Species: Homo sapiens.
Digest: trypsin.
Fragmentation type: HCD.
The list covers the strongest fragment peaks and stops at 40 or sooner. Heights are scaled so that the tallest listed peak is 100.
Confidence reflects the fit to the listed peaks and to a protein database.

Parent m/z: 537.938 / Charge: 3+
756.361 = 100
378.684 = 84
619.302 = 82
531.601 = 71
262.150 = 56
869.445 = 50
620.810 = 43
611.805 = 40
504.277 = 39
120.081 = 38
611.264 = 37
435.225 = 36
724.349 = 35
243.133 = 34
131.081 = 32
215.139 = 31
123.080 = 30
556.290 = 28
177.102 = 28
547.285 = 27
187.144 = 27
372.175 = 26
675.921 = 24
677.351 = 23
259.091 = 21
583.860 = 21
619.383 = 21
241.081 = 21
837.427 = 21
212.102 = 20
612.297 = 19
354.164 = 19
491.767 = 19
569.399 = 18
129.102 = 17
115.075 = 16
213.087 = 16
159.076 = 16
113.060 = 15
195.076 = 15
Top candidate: QELEEILHDLESR isolated at M+1 - 90%
Modifications: none
Monoisotopic mass: 1609.7948 Da
Intensity explained: 73%
Annotated peaks: int. EL-CO = 215.139 | b2-NH3 = 241.081 | int. EL = 243.133 | int. EE = 259.091 | y2 = 262.150 | b3-NH3 = 354.164 | int. ELE = 372.175 | y6++ = 378.684 | y7++ = 435.225 | y8++ = 491.767 | y4 = 504.277 | p-H2O+++ = 531.601 | y9-H2O++ = 547.285 | y9++ = 556.290 | b5-H2O = 611.264 | y10-H2O++ = 611.805 | y10-NH3++ = 612.297 | y5 = 619.302 | y10++ = 620.810 | y11++ = 677.351 | b6-H2O = 724.349 | y6 = 756.361 | b7-H2O = 837.427 | y7 = 869.445